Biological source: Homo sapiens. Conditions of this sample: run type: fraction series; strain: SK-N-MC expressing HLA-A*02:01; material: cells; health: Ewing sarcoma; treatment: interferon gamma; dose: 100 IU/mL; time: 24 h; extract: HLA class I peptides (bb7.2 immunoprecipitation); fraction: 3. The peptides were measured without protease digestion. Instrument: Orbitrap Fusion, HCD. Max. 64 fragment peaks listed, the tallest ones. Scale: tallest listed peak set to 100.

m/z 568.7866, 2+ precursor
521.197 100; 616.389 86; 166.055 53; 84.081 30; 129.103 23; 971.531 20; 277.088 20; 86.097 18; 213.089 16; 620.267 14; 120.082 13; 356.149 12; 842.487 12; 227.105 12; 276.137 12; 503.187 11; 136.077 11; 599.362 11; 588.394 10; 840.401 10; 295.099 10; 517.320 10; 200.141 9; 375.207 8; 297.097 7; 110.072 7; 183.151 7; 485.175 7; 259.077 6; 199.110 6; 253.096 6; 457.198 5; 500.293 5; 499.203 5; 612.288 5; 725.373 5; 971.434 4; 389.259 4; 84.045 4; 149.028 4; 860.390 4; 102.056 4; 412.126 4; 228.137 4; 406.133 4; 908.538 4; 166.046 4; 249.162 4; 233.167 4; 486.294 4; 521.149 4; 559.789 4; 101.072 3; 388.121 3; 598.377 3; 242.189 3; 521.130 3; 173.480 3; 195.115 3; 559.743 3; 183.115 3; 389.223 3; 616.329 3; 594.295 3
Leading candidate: KLFQVPEEM(ox)
P(correct): 0.99
Lower-ranked matches: -
Calculated mass: 1135.5583 Da
Mass error: +0.3 ppm
Explained intensity: 75%
Cleavages seen: 6 of 8
Protein match: Rho GTPase-activating protein 7 (DLC1, Q96QB1)
Neutral mass: 1135.559 Da
Order taken from the database: K1-L2, P6-E7
Fragment assignments: 521.20 [y_4]; 616.39 [b_5]; 166.06 [y_1]; 84.08 [imm. K-NH3]; 971.53 [b_8]; 277.09 [y_2-H2O]; 86.10 [imm. L/I]; 620.27 [y_5]; 120.08 [imm. F]; 356.15 [internal-PEE]; 842.49 [b_7]; 227.11 [internal-PE]; 276.14 [internal-FQ]; 503.19 [y_4-H2O]; 599.36 [b_5-NH3]; 588.39 [a_5]; 295.10 [y_2]; 517.32 [b_4]; 200.14 [internal-QV-CO]; 375.21 [internal-FQV]; 199.11 [internal-PE-CO]; 457.20 [y_4-CH4SO]; 500.29 [b_4-NH3]; 389.26 [b_3]; 84.05 [imm. E-H2O]; 102.06 [imm. E]; 228.14 [internal-QV]; 406.13 [y_3-H2O]; 559.79 [prec-H2O++]; 101.07 [imm. Q]; 598.38 [b_5-H2O]; 242.19 [b_2]; 389.22 [internal-LFQ]